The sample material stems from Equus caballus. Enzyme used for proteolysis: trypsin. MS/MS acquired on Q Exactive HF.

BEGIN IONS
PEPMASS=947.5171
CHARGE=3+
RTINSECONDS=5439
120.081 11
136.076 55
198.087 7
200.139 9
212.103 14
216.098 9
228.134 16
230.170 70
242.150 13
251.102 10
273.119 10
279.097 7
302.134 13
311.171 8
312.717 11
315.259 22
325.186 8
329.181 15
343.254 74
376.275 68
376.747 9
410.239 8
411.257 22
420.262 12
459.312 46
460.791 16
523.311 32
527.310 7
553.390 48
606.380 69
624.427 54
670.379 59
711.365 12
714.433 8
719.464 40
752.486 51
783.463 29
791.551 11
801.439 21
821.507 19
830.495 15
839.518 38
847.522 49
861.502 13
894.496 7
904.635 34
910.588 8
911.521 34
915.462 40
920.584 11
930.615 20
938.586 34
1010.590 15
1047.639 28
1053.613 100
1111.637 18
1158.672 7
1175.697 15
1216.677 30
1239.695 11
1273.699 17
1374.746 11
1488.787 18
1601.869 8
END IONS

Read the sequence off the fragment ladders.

With a charge of 3+, the precursor at m/z 947.5171 amounts to 2839.529 Da as a neutral molecule.

With water plus a proton (19.018) as the starting point, the y ladder from the C-terminus reads:
y1 376.275: +357.257 = K(+229.16)
y2 523.311: +147.036 = M(+15.99)
y3 670.379: +147.068 = F
y4 783.463: +113.084 = L/I
y5 911.521: +128.058 = Q
y6 1010.590: +99.069 = V
y7 1111.637: +101.047 = T
y8 1239.695: +128.058 = Q
Remainder from the last y ion to MH+: 1600.84 = a gap, not read here

b series, read from the N-terminus, beginning at a proton (1.007):
b1 343.254: +342.247 = L/I with the terminal +229.16
b3 553.390: +210.136 = a gap, perhaps L/I + P
b4 624.427: +71.037 = A
b5 752.486: +128.059 = Q
b6 839.518: +87.032 = S
b7 938.586: +99.068 = V
b8 1053.613: +115.027 = D
b9 1216.677: +163.064 = Y
b10 1273.699: +57.022 = G
b11 1374.746: +101.047 = T
b12 1488.787: +114.041 = N
b13 1601.869: +113.082 = L/I

The steps fix [+229.1629]-L<210.136>AQSVDYGTNLQTVQLFM[+15.9949]K[+229.1629], where a mass stands for residues that they leave open. Any L could be I.

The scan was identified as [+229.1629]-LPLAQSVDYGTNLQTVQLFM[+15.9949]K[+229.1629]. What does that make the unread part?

210.136 = PL (calculated 210.137)
Whole peptide: calculated 2839.556 Da, measured 2839.529.

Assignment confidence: confident, 99%
Marked peaks: y1 = 376.275 | y2 = 523.311 | y3 = 670.379 | y4 = 783.463 | y5 = 911.521 | y6 = 1010.590 | y7 = 1111.637 | y8 = 1239.695 | b1 = 343.254 | b3 = 553.390 | b4 = 624.427 | b5 = 752.486 | b6 = 839.518 | b7 = 938.586 | b8 = 1053.613 | b9 = 1216.677 | b10 = 1273.699 | b11 = 1374.746 | b12 = 1488.787 | b13 = 1601.869 | y2-CH4SO = 459.312 | y3-CH4SO = 606.380 | y4-CH4SO = 719.464 | y5-CH4SO = 847.522 | y7-CH4SO = 1047.639 | y8-CH4SO = 1175.697 | b6-H2O = 821.507 | a1 = 315.259 | a7 = 910.588 | int. QS-H2O = 198.087 | int. NL-CO = 200.139 | int. QS = 216.098 | int. NL = 228.134 | int. LQ = 242.150 | int. DY-CO = 251.102 | int. GTN = 273.119 | int. DY = 279.097 | int. SVD = 302.134 | int. TNL-H2O = 311.171 | int. TNL = 329.181 | int. PLAQ = 410.239 | imm(F) = 120.081 | imm(Y) = 136.076 | intact tag = 230.170